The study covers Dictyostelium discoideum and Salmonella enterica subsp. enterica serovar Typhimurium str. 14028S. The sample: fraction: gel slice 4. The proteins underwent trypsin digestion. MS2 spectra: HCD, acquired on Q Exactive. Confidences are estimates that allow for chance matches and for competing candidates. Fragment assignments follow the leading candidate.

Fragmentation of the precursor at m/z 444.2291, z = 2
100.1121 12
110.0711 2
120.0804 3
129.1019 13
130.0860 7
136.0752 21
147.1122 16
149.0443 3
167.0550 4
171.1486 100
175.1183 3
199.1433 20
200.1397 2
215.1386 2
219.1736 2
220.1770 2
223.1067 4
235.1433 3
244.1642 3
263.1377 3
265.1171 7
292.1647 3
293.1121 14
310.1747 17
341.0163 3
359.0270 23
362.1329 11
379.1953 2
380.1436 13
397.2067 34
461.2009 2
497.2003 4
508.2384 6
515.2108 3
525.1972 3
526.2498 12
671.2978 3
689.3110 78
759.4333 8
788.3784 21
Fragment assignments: 147.1122 = y1+ | 310.1747 = y2+ | 397.2067 = y3+ | 526.2498 = y4+ | 689.3110 = y5+ | 788.3784 = y6+ | 199.1433 = b2+ | 129.1019 = y1-H2O+ | 130.0860 = y1-NH3+ | 292.1647 = y2-H2O+ | 379.1953 = y3-H2O+ | 508.2384 = y4-H2O+ | 671.2978 = y5-H2O+ | 171.1486 = a2+ | 235.1433 = VY-CO internal | 263.1377 = VY internal | 265.1171 = YE-CO internal | 293.1121 = YE internal | 362.1329 = YES-H2O internal | 380.1436 = YES internal | 136.0752 = immonium Y
Candidate: VVYESYK
Confidence in the match: 99%
Modified residues: none; Chemical formula: C42H62N8O13; Monoisotopic mass: 886.4436 Da; Bond coverage: 6 of 6; Measured neutral mass: 886.444 Da; Order not shown by the fragments: none